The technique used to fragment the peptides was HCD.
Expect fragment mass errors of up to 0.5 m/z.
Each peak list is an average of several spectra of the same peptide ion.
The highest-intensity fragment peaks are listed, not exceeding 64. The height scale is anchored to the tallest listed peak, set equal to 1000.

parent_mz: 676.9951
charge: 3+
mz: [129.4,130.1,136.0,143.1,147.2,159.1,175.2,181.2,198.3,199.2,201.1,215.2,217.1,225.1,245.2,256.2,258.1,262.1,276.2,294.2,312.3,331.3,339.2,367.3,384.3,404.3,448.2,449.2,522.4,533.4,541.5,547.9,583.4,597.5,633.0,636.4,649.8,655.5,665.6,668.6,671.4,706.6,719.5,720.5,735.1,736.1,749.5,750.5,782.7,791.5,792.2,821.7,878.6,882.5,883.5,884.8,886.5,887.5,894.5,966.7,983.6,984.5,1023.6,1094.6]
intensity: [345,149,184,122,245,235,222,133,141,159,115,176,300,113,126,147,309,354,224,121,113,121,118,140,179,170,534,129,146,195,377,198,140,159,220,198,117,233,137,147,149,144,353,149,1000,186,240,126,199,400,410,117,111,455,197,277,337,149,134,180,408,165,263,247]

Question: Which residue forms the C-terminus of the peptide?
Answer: Lysine, K.

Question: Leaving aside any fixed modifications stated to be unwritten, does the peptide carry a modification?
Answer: Yes, modified as follows: oxidation on M1.

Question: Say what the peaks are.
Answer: y1 147.2, y6 636.4, y7 749.5, y8 886.5, y9 1023.6, y10 1094.6, y10²⁺ 547.9, y11²⁺ 597.5, y12²⁺ 633.0, y13²⁺ 706.6, y14²⁺ 735.1, y15²⁺ 791.5, y16²⁺ 884.8, b2 262.1, b3 448.2, y1-NH3 130.1, b2-NH3 245.2, parent-H2O³⁺ 671.4, W immonium 159.1, b3 isotope 449.2, y7 isotope 750.5, y8 isotope 887.5

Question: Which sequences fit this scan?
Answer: {"M(ox)NWIGFAVAHHLNSNSSK": "high"}

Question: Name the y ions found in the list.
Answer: y1, y6, y7, y8, y9, y10, y11, y12, y13, y14, y15 and y16.

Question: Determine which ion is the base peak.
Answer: m/z 735.1, ion y14²⁺, the last 14 residues (GFAVAHHLNSNSSK), charge 2+.